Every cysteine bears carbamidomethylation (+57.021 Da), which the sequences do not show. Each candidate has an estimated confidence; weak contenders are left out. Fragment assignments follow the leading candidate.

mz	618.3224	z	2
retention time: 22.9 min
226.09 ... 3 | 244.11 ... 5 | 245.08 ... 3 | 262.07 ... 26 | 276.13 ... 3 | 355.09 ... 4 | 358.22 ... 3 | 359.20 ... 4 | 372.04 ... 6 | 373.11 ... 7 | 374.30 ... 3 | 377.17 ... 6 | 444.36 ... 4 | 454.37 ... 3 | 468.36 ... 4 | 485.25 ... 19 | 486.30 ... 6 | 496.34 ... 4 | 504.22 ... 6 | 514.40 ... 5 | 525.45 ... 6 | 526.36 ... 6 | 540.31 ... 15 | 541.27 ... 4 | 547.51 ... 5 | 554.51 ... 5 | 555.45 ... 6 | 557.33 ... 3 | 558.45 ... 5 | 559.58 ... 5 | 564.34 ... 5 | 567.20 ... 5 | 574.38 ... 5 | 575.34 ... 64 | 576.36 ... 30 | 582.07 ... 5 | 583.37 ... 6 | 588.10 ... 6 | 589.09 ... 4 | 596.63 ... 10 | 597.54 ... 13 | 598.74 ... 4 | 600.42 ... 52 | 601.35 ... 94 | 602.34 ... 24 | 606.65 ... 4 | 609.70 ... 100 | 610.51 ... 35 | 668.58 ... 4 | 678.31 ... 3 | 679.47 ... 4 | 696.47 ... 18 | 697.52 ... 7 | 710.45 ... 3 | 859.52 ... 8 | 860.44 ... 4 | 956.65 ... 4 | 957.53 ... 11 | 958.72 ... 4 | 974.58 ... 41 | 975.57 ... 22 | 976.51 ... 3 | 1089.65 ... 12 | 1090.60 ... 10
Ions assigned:
262.07 → y(2) +DK
377.17 → y(3) +D
540.31 → y(4) +Y
710.45 → y(6) +AV
526.36 → b(4)
597.54 → b(5) +A
696.47 → b(6) +V
859.52 → b(7) +Y
974.58 → b(8) +D
244.11 → y(2)-H2O
359.20 → y(3)-H2O
679.47 → b(6)-NH3
956.65 → b(8)-H2O
957.53 → b(8)-NH3
1089.65 → b(9) or y(9)-H2O
609.70 → precursor-H2O²⁺
541.27 → y(4) 13C
697.52 → b(6) 13C
860.44 → b(7) 13C
958.72 → b(8)-NH3 13C
975.57 → b(8) 13C
Peptide call: QRIQAVYDDK [0.99]
Precursor mass error: -0.3 ppm
Share of listed intensity explained: 39%
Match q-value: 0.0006

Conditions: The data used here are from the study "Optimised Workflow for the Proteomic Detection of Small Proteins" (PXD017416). The origin of the sample is Bacillus subtilis subsp. subtilis str. 168. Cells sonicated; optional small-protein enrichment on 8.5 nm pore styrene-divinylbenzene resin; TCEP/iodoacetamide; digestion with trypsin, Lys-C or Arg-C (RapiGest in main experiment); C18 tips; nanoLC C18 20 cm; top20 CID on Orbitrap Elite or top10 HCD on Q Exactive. Protease for the digest: trypsin. Ion dissociation was performed by CID. The fragment scans are low resolution (about ±0.5 m/z).